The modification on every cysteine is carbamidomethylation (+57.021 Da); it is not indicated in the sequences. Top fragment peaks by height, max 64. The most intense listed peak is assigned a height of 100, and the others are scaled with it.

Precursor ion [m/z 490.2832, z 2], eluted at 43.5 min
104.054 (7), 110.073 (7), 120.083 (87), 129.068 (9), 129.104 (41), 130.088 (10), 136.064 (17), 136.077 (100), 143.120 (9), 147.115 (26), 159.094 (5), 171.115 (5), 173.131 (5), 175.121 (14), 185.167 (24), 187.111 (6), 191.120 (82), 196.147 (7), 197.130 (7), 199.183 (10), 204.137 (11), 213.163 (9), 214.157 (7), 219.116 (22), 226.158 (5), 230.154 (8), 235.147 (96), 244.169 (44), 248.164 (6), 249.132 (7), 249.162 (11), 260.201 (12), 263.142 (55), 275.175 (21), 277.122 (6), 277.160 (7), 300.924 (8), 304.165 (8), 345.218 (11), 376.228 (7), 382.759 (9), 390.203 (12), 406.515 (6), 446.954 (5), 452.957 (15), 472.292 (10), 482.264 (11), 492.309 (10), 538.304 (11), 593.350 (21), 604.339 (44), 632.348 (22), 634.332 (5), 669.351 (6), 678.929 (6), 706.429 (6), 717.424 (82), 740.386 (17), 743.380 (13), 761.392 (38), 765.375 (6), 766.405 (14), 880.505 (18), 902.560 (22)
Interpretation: VYLLTDAGK
How sure: very high, 99%
Molecular formula: C45H74N10O14; Precursor mass error: +13.5 ppm; Share of listed intensity explained: 41%; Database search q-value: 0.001; Protein: PadR family transcriptional regulator (RAK27_14760, A0AAW9K9W4); Species: Carnobacterium maltaromaticum; Order not shown by the fragments: V1-Y2, L4-T5
Matched peaks:
mz,ion
129.104,y1-H2O
130.088,y1-NH3
136.077,immonium Y
147.115,y1
187.111,y2-NH3
204.137,y2
235.147,a2
263.142,b2
275.175,y3
376.228,b3
390.203,y4
604.339,y6
717.424,y7

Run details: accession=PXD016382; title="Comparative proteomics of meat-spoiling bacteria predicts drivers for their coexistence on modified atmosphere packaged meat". Sample conditions: material: bacterial cells; medium: meat simulation medium; time: exponential growth phase. The enzyme used for digestion was trypsin. MS instrument: Q Exactive HF-X | fragmentation: HCD.